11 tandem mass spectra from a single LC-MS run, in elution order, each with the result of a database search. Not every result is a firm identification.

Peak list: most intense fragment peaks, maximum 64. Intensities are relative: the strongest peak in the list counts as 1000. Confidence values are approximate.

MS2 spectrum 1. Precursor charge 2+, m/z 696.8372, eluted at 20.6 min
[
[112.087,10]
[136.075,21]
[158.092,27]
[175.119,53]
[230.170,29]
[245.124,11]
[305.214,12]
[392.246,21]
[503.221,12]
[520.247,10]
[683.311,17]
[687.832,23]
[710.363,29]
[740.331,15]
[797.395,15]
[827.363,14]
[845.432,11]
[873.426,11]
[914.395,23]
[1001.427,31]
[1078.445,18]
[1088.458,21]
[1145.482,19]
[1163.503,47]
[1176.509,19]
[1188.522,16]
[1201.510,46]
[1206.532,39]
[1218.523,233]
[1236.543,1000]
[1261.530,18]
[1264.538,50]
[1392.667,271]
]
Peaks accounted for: R-NH3 immonium (112.087) | Y immonium (136.075) | y1-NH3 (158.092) | y1 (175.119) | y2-NH3 (245.124) | whole tag (305.214) | b1 (392.246) | y6-NH3 (503.221) | y6 (520.247) | y7 (683.311) | prec-H2O(2+) (687.832) | b5 (710.363) | y8 (740.331) | y9 (827.363) | a6 (845.432) | b6 (873.426) | y10 (914.395) | y11 (1001.427) | prec (1392.667)
Peptide matches:
1) (tmtpro)-SSSSGYGGGSSR - fairly high

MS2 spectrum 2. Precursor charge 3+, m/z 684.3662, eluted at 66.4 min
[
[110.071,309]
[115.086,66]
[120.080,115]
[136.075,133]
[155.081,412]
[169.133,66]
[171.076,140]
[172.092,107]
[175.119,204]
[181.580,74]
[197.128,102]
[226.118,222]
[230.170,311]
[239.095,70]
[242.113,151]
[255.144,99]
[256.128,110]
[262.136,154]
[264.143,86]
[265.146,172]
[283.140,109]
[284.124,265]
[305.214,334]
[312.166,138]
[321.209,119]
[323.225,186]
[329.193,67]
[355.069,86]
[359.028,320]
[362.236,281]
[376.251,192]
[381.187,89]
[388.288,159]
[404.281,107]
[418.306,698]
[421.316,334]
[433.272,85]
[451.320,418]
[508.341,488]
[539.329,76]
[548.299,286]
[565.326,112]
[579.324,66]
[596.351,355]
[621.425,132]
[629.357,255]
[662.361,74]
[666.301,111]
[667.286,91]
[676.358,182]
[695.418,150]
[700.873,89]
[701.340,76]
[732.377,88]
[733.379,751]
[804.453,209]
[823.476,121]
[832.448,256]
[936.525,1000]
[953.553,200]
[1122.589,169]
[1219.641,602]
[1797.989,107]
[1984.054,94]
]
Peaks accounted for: y1 (175.119) | int. P(ox)GA (242.113) | y2-NH3 (255.144) | int. PGE (284.124) | whole tag (305.214) | y3-NH3 (312.166) | y3 (329.193) | b1 (376.251) | b2 (433.272) | y5 (539.329) | b3 (548.299) | y6-NH3 (579.324) | y6 (596.351) | b4 (676.358) | y7 (695.418) | b5 (733.379) | a6 (804.453) | y9 (823.476) | b6 (832.448) | y10 (936.525) | y12 (1122.589) | y13 (1219.641)
Peptide matches:
1) (tmtpro)-AGDQGVPGEP(ox)GAVGPLGPR - fairly high

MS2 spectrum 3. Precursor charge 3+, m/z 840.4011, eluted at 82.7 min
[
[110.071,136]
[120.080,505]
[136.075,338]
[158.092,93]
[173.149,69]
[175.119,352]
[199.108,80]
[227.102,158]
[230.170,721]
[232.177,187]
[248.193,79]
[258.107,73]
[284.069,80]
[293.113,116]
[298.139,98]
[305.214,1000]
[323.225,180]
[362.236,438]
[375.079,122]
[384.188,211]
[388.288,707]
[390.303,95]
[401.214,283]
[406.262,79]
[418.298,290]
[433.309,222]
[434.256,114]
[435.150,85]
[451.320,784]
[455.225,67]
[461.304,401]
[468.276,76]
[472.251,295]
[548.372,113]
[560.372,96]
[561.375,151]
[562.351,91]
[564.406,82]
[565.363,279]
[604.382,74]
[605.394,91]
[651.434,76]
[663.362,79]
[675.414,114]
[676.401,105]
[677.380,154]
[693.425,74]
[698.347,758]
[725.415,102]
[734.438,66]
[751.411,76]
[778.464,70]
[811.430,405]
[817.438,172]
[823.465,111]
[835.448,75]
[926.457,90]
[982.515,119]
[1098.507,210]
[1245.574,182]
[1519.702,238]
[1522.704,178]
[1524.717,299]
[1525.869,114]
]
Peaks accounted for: F immonium (120.080) | Y immonium (136.075) | y1-NH3 (158.092) | y1 (175.119) | int. PEA (298.139) | whole tag (305.214) | y3-NH3 (384.188) | y3 (401.214) | b1 (433.309) | int. FGDD (435.150) | y4-NH3 (455.225) | y4 (472.251) | b2 (562.351) | b3 (677.380) | y6 (698.347) | y7 (811.430) | b5-H2O (817.438) | b5 (835.448) | y8 (926.457) | b6 (982.515) | y10 (1098.507) | y11 (1245.574)
Peptide matches:
1) (tmtpro)-KEDGTFYEFGDDIPEAPER - fairly high
2) K(tmtpro)EDGTFYEFGDDIPEAPER - very low
The fragments leave the site open.

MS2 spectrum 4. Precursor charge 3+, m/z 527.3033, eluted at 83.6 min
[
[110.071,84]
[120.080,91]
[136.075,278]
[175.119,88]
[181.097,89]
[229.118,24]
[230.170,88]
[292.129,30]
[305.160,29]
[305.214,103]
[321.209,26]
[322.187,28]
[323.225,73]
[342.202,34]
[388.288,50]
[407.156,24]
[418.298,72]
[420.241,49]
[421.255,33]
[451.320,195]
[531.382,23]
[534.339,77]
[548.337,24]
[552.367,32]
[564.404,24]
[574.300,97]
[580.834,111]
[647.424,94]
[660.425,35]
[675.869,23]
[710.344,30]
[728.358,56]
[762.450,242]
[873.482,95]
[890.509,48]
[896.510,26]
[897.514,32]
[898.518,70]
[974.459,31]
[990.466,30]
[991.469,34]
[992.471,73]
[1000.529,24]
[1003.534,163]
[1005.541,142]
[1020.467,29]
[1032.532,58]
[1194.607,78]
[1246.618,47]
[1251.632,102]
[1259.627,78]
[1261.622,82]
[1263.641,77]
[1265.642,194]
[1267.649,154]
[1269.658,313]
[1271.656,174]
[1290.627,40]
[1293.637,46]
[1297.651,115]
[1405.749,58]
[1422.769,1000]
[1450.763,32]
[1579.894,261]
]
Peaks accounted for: -
Peptide matches: unidentified

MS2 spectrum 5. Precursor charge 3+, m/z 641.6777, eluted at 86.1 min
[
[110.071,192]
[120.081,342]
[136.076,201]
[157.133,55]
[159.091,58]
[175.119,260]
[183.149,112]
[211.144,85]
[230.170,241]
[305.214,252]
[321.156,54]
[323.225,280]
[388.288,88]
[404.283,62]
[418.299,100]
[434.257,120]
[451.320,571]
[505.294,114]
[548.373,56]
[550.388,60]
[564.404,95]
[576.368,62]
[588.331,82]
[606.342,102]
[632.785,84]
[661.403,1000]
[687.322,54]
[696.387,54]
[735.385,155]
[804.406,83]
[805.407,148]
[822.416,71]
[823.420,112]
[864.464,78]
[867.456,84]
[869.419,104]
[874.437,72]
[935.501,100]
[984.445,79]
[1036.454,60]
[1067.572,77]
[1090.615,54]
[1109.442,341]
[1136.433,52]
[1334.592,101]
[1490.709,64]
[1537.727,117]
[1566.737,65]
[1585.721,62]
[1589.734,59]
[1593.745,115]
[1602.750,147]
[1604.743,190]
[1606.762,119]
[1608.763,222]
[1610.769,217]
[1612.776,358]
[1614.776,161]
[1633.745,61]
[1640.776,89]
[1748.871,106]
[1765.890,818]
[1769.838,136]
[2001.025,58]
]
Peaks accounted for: -
Peptide matches: no peptide assigned

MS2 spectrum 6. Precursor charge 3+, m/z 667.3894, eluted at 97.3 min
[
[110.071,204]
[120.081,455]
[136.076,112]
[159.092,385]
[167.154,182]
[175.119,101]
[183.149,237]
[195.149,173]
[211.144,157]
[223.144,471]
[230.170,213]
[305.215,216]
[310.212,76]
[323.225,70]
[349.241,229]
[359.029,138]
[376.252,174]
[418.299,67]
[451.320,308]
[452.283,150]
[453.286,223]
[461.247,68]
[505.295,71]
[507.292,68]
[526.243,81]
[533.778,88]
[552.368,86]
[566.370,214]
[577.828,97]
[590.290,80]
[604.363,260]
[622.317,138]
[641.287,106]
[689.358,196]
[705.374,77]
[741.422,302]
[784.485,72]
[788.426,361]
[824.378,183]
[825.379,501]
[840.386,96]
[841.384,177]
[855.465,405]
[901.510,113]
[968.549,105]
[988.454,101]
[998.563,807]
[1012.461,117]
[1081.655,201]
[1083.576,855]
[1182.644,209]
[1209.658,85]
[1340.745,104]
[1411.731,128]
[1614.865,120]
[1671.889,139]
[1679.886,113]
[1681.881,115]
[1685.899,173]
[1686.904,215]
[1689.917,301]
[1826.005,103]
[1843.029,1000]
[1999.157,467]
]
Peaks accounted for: -
Peptide matches: no reliable match

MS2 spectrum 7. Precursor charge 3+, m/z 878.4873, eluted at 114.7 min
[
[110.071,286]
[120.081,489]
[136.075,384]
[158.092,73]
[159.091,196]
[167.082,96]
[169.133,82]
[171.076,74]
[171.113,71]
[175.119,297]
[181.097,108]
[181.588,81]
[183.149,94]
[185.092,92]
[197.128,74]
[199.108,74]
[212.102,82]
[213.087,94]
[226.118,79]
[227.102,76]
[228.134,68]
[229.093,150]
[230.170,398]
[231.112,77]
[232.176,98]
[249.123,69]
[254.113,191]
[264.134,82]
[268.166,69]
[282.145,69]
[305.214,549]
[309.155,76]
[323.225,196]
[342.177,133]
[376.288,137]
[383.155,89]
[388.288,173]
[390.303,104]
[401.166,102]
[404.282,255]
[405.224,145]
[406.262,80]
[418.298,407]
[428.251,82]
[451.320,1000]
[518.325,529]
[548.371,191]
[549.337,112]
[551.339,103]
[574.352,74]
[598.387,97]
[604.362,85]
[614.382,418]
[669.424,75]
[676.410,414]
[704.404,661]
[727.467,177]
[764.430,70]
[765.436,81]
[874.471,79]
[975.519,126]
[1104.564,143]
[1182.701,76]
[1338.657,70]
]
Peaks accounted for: F immonium (120.081) | Y immonium (136.075) | W immonium (159.091) | int. P(ox)G (171.076) | int. PT-CO (171.113) | int. PT-H2O (181.097) | int. PT (199.108) | whole tag (305.214) | a1 (376.288) | int. P(ox)GTE (401.166) | b1 (404.282) | y1 (451.320) | b2 (518.325) | y2 (614.382) | a3 (676.410) | b3 (704.404) | y3 (727.467) | b5 (874.471) | b6 (975.519) | b7 (1104.564) | y8 (1182.701) | b9 (1338.657)
Peptide matches:
1) (tmtpro)-VNWP(ox)GTEFSLPTTGVLYK(tmtpro) - medium

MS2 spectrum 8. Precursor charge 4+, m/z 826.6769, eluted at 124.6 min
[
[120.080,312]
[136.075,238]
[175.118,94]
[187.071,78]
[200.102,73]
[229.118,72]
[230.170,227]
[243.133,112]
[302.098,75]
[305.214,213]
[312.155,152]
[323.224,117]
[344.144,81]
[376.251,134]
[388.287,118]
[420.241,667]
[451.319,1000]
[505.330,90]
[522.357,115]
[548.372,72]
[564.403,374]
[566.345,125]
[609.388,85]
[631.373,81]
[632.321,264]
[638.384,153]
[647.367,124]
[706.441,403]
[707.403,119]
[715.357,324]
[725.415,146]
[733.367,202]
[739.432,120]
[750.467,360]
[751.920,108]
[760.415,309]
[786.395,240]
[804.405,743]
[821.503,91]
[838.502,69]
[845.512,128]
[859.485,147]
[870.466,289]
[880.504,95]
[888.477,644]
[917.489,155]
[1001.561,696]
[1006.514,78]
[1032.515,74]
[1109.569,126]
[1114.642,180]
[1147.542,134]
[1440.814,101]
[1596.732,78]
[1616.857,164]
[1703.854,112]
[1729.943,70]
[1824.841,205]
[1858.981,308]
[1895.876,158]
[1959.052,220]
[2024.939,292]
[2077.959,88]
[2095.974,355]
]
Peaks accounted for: F immonium (120.080) | int. DA (187.071) | int. AQ (200.102) | int. ID (229.118) | int. EL (243.133) | int. DDA (302.098) | whole tag (305.214) | int. IDD (344.144) | b1 (420.241) | y1 (451.319) | y2 (564.403) | b3 (632.321) | b4-H2O (715.357) | b4 (733.367) | y4 (750.467) | b5-H2O (786.395) | b5 (804.405) | y5 (821.503) | b6 (917.489) | b7 (1032.515) | b8 (1147.542) | y12 (1616.857) | y13 (1729.943) | b14 (1824.841) | y14 (1858.981) | b15 (1895.876) | b17-NH3 (2077.959)
Peptide matches:
1) (tmtpro)-DPDTAIDDAQVELDAQALFQAGELK(tmtpro) and a sodium ion in place of a proton (+21.982 Da), position not fixed by the fragments - fairly high

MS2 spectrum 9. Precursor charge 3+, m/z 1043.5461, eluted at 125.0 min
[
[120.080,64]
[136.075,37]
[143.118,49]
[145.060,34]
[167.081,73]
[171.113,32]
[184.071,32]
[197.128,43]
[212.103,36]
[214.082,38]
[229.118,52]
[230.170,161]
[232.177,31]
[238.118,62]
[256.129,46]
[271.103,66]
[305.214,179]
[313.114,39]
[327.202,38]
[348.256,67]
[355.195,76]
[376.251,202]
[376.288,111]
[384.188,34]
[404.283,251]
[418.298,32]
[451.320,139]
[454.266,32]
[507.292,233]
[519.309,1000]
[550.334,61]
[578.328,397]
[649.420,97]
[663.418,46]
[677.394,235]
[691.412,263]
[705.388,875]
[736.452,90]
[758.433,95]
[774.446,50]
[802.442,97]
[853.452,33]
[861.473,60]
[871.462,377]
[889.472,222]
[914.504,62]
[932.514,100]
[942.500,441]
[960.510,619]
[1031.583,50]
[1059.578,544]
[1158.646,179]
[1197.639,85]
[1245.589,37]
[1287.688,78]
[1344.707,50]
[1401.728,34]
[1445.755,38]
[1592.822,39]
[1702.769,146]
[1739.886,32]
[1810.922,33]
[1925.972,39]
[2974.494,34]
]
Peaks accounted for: F immonium (120.080) | whole tag (305.214) | a1 (348.256) | b1 (376.251) | y1 (451.320) | b2 (507.292) | a3 (550.334) | b3 (578.328) | y3 (649.420) | a4 (663.418) | b4 (691.412) | y4 (736.452) | y8 (1197.639) | y9 (1344.707) | y10 (1445.755) | y11 (1592.822) | y12 (1739.886) | y13 (1810.922)
Peptide matches:
1) (tmtpro)-AMALPSSGEGLAFFTFPNIDSPTK(tmtpro) with a sodium ion in place of a proton (+21.982 Da) (unlocalised) - medium
2) (tmtpro)-AMALPSGSEGLAFFTFPNIDSPTK(tmtpro) plus a sodium ion in place of a proton (+21.982 Da), site not determined - very low
Two adjacent residues could be the other way round.

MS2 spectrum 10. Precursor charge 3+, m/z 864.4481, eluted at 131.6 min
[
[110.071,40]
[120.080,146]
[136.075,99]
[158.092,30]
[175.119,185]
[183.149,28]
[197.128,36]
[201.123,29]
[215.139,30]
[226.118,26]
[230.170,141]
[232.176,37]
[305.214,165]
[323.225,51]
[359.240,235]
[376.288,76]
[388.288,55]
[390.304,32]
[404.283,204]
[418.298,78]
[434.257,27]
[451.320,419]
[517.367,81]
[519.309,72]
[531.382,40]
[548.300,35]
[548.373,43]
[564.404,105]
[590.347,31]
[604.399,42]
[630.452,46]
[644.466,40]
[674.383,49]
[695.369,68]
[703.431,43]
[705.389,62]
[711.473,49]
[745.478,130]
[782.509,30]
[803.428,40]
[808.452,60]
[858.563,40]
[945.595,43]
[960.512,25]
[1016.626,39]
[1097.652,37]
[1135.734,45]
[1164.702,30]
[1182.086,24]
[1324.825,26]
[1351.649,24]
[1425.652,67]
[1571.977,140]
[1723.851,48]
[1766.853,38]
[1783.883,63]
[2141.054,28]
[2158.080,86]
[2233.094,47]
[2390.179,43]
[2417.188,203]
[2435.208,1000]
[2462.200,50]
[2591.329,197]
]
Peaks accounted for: F immonium (120.080) | y1-NH3 (158.092) | y1 (175.119) | whole tag (305.214) | y3 (359.240) | b1 (434.257) | b2 (548.300) | y6 (674.383) | b3 (695.369) | y7 (803.428) | b4 (808.452) | y16-NH3 (1766.853) | y16 (1783.883) | y19-NH3 (2141.054) | y19 (2158.080) | b17 (2233.094) | prec (2591.329)
Peptide matches:
1) (tmtpro)-ENFIPTIVNFSAEEISDAIR with a sodium ion in place of a proton (+21.982 Da) (unlocalised) - low

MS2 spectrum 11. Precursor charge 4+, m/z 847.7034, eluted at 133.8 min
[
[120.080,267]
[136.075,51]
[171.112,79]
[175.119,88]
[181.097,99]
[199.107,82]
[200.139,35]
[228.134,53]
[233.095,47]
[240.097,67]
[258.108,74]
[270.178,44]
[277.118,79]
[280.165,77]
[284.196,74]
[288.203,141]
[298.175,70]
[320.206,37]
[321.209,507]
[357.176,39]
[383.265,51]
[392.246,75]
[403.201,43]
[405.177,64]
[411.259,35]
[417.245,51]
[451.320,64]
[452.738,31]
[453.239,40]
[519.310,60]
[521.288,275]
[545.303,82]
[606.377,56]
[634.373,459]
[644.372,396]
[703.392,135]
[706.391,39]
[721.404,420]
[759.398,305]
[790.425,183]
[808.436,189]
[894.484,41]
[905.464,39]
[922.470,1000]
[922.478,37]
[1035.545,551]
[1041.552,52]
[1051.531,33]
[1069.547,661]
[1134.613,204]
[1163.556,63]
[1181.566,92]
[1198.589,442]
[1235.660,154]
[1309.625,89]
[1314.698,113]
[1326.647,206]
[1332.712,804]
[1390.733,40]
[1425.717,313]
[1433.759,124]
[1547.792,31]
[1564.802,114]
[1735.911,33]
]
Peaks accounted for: F immonium (120.080) | Y immonium (136.075) | int. LG (171.112) | y1 (175.119) | int. TP-H2O (181.097) | int. TP (199.107) | int. QV-CO (200.139) | int. QV (228.134) | int. MT (233.095) | int. EQ-H2O (240.097) | int. EQ (258.108) | int. FE (277.118) | int. PTV-H2O (280.165) | int. ILG (284.196) | y2 (288.203) | int. PTV (298.175) | int. EQV (357.176) | int. VILG (383.265) | b1 (392.246) | int. GLMT (403.201) | int. FEQ (405.177) | int. PTVL (411.259) | y3 (417.245) | b2 (521.288) | y4 (545.303) | a3 (606.377) | b3 (634.373) | y5 (644.372) | b4-H2O (703.392) | b4 (721.404) | y6 (759.398) | b5-H2O (790.425) | b5 (808.436) | a6 (894.484) | y7 (922.470) | b6 (922.478) | y8 (1035.545) | a7 (1041.552) | b7-H2O (1051.531) | b7 (1069.547) | y9 (1134.613) | b8-NH3 (1181.566) | b8 (1198.589) | y10 (1235.660) | b9-NH3 (1309.625) | y11-H2O (1314.698) | b9 (1326.647) | y11 (1332.712) | b10 (1425.717) | y12 (1433.759) | y13 (1564.802)
Peptide matches:
1) (tmtpro)-SELSSNFEQVILGLMTPTVLYDVQELR isolated at M+2 - high

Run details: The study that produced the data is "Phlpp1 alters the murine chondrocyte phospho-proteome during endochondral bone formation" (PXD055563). Material from Mus musculus was analysed. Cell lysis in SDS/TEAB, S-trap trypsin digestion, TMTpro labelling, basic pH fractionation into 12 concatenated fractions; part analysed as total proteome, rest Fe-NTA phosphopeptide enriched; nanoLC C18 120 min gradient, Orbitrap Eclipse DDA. The digesting enzyme was trypsin.